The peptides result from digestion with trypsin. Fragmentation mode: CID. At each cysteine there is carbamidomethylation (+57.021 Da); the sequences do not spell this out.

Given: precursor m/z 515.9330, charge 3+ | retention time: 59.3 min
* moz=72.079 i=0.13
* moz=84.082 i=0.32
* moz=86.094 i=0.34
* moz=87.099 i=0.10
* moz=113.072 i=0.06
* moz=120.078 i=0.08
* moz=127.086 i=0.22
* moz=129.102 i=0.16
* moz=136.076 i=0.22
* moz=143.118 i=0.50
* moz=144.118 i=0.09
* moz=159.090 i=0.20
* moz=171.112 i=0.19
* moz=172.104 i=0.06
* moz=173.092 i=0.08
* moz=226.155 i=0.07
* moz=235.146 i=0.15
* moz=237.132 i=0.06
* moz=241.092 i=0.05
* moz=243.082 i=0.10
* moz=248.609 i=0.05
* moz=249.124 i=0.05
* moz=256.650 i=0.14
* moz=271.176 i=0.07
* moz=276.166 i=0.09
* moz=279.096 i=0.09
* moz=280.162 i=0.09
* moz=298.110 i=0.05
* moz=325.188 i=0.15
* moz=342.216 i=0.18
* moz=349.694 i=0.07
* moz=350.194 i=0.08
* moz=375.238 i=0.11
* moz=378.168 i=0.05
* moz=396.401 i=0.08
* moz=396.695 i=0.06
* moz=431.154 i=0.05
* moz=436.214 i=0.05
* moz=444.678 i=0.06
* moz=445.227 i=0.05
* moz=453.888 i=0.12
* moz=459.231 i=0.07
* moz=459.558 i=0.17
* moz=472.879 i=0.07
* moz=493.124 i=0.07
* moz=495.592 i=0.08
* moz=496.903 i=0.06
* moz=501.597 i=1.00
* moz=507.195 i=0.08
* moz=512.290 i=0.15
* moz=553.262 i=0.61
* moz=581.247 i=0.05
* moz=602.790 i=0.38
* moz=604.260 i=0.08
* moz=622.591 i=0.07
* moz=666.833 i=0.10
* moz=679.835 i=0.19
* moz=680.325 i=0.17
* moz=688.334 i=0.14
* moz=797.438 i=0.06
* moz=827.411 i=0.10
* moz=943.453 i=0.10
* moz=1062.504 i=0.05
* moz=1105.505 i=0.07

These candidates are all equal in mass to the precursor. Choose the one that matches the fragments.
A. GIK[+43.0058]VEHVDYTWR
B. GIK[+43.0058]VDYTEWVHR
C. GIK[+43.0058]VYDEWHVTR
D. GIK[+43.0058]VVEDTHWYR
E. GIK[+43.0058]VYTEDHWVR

Candidate C.

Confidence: 0.90
Peak labels: 276.166 [y2+]; 375.238 [y3+]; 512.290 [y4+]; 256.650 [y4++]; 349.694 [y5++]; 827.411 [y6+]; 1105.505 [y8+]; 553.262 [y8++]; 602.790 [y9++]; 688.334 [y10++]; 459.231 [y10+++]; 171.112 [b2+]; 342.216 [b3+]; 679.835 [y10-NH3++]; 325.188 [b3-NH3+]; 143.118 [a2+]; 237.132 [internal-HV]; 271.176 [internal-K[+43.0058]V]; 279.096 [internal-YD]; 378.168 [internal-VYD]; 431.154 [internal-DEW]; 72.079 [immonium V]; 86.094 [immonium L/I]; 136.076 [immonium Y]; 159.090 [immonium W]